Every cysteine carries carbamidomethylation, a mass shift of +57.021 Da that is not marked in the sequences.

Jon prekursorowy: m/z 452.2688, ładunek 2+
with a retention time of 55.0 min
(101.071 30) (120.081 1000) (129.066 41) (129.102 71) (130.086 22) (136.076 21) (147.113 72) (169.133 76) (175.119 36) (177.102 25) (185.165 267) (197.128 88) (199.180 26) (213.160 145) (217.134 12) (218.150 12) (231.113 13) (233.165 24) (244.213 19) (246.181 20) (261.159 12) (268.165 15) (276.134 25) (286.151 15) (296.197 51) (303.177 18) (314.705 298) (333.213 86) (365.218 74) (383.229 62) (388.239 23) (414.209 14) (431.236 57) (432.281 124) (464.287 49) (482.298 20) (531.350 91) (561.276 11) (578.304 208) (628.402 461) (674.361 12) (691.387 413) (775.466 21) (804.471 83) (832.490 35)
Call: AGFPVVSVK
Estimated confidence: 0.99
Modifications: none
Mass error: +0.5 ppm
Matched intensity: 63%
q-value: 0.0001
Protein's organism: Entamoeba histolytica
Peak annotations: 147.113 y1, 246.181 y2, 333.213 y3, 432.281 y4, 531.350 y5, 628.402 y6, 314.705 y6++, 775.466 y7, 388.239 y7++, 832.490 y8, 129.066 b2, 276.134 b3, 129.102 y1-H2O, 130.086 y1-NH3, 101.071 a2, 169.133 int PV-CO, 197.128 int PV, 296.197 int PVV, 383.229 int PVVS, 482.298 int PVVSV, 120.081 Imm-F

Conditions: organism=Entamoeba histolytica HM-1:IMSS. Conditions of this sample: strain: HM-1:IMSS; material: trophozoites; genotype: HA-EhRacM overexpression; treatment: DSP crosslinking; medium: BIS medium; extract: anti-HA co-immunoprecipitation eluate. Protein digestion was performed with trypsin. Recorded on Orbitrap Fusion Lumos.